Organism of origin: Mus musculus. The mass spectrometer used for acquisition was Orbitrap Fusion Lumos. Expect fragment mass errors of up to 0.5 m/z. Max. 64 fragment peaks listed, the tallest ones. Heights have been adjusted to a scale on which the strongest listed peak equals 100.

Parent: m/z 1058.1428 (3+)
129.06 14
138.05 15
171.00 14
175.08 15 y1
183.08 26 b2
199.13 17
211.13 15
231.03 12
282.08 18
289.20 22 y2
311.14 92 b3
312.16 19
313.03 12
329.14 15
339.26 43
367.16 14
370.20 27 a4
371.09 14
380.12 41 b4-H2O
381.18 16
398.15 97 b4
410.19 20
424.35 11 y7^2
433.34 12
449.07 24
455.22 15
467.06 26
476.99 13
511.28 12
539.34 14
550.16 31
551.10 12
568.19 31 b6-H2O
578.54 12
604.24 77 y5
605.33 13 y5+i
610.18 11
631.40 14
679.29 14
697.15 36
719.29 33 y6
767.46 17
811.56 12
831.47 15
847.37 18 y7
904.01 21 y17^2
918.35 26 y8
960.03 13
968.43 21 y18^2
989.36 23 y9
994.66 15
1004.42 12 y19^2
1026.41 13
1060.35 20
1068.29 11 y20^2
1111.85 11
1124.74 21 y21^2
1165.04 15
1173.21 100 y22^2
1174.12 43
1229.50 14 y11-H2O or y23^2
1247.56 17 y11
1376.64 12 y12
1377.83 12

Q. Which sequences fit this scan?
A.
- [Gln->pyro-Glu]-QAQSSTEIPLQAESGQGTEEEAAKDGEENR (99%)